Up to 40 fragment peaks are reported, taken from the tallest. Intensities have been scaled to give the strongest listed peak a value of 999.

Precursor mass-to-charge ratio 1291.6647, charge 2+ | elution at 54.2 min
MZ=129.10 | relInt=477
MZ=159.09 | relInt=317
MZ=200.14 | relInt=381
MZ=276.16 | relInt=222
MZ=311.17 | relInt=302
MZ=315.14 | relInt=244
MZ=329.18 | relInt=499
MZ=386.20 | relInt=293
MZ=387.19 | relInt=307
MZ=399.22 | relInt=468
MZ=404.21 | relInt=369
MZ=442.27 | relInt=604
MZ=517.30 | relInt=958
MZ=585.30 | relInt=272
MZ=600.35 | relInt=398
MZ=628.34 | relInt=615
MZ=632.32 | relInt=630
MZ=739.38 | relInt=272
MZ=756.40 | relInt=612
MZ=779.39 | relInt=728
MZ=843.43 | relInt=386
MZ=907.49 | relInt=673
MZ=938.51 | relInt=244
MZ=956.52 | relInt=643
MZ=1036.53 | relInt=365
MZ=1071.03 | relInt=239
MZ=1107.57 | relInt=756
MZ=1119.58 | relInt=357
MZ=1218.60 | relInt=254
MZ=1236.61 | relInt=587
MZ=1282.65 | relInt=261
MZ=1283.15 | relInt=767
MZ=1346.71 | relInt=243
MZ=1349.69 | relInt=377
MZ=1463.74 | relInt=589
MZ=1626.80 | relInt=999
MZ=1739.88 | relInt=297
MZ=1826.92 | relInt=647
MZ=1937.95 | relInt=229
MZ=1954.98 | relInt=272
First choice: AKELWQSIYNLEAEKFDLQEK [99%]
Chemical formula: C118H180N28O37 | Calculated mass: 2581.3064 Da | Mass error: +3.3 ppm | Share of listed intensity explained: 96% | Bond coverage: 19 of 20 | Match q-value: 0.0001 | Source protein: Troponin T, cardiac muscle (TNNT2, P45379) | Measured neutral mass: 2581.315 Da
Peaks accounted for: 129.10 y1-H2O, 159.09 imm. W, 200.14 b2, 276.16 y2, 311.17 b3-H2O, 315.14 int WQ, 329.18 b3, 386.20 y3-H2O, 387.19 y3-NH3, 404.21 y3, 442.27 b4, 517.30 y4, 600.35 a5, 628.34 b5, 632.32 y5, 739.38 b6-NH3, 756.40 b6, 779.39 y6, 843.43 b7, 907.49 y7, 938.51 b8-H2O, 956.52 b8, 1036.53 y8, 1071.03 y17++, 1107.57 y9, 1119.58 b9, 1218.60 b20++, 1236.61 y10, 1282.65 precursor-H2O++, 1283.15 precursor-NH3++, 1346.71 b11, 1349.69 y11, 1463.74 y12, 1626.80 y13, 1739.88 y14, 1826.92 y15, 1937.95 y16-NH3, 1954.98 y16

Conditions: Species: Homo sapiens. Recorded for this sample: material: right atrium biopsy; clinical group: mitral valve regurgitation; fraction: 4. The digestion used trypsin. MS2 spectra: HCD, acquired on Q Exactive.